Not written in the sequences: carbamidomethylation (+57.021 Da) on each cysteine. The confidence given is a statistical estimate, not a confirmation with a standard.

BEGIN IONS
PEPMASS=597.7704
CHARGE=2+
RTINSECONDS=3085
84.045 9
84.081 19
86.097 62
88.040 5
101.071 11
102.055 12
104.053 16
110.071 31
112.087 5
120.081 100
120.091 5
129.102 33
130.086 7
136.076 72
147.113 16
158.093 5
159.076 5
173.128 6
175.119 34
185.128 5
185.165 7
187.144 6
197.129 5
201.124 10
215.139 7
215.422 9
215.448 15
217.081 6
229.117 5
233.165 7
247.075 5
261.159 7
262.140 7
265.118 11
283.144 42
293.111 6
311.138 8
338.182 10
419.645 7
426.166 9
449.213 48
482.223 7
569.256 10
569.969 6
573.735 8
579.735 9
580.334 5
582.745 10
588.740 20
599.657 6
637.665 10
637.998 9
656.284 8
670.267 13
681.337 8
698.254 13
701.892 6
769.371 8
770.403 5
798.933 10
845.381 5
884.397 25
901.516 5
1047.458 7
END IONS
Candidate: FYDLSSGYDK - 0.99
Mods: none | Molecular formula: C55H75N11O19 | Calculated mass: 1193.5241 Da | Precursor error: +1.8 ppm | Intensity explained: 51% | Bond coverage: 8 of 9 | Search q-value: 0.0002 | Stretches of unproven order: G7-Y8
What each peak is: 147.11 = y1, 262.14 = y2, 482.22 = y4, 569.26 = y5, 656.28 = y6, 769.37 = y7, 884.40 = y8, 1047.46 = y9, 311.14 = b2, 426.17 = b3, 129.10 = y1-H2O, 130.09 = y1-NH3, 283.14 = a2, 173.13 = internal LS-CO, 201.12 = internal LS, 229.12 = internal DL, 84.08 = Imm-K-NH3, 86.10 = Imm-L/I, 88.04 = Imm-D, 120.08 = Imm-F, 136.08 = Imm-Y

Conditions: Cleaved with trypsin. MS/MS on Q Exactive HF-X, fragmentation by HCD.